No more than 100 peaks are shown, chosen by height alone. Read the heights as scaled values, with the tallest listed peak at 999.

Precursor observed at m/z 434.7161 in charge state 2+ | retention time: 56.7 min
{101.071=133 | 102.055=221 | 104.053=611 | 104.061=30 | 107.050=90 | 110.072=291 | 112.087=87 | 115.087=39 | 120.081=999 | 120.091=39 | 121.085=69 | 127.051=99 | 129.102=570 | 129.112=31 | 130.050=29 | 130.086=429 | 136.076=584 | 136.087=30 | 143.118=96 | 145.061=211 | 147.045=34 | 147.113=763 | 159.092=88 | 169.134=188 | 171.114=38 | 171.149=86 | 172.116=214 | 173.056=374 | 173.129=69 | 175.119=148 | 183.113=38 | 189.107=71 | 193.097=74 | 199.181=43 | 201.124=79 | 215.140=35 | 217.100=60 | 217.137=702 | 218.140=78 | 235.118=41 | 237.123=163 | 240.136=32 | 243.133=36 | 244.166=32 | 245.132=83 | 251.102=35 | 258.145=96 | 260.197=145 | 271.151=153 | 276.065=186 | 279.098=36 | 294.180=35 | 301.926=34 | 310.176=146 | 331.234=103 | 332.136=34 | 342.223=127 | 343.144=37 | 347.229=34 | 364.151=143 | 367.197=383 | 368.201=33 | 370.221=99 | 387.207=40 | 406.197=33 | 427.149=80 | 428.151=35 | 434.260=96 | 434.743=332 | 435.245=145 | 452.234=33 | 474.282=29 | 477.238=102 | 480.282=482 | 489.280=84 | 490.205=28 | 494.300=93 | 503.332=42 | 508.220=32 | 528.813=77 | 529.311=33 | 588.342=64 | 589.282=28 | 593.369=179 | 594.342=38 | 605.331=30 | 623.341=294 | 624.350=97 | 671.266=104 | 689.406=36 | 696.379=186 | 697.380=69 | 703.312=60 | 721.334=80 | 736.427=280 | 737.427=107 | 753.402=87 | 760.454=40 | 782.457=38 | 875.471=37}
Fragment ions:
y1-H2O+	129.10
y1-NH3+	130.09
immonium Y	136.08
a2+	145.06
y1+	147.11
b2+	173.06
b3+	276.07
y2+	310.18
y3+	367.20
y3+ iso1	368.20
GCIL internal	387.21
y4+	480.28
y5+	593.37
y6+	696.38
y6+ iso1	697.38
y7+	753.40
Call: DGCILGYK, secure, 99%
Modified residues: none; Elemental formula: C38H61N9O12S; Calculated monoisotopic mass: 867.4160 Da; Mass error: +1.8 ppm; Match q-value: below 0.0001; Protein's organism: Mus musculus; Precursor neutral mass: 867.418 Da

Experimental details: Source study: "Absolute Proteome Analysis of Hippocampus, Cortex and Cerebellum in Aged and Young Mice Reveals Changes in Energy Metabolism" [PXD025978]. Species of origin: Mus musculus. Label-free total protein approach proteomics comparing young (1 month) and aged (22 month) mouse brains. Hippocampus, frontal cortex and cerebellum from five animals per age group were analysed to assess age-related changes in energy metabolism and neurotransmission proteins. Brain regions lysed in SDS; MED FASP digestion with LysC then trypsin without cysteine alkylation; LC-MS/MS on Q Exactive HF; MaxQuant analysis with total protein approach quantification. The digest was prepared with trypsin. Fragmentation: HCD; instrument: Q Exactive HF.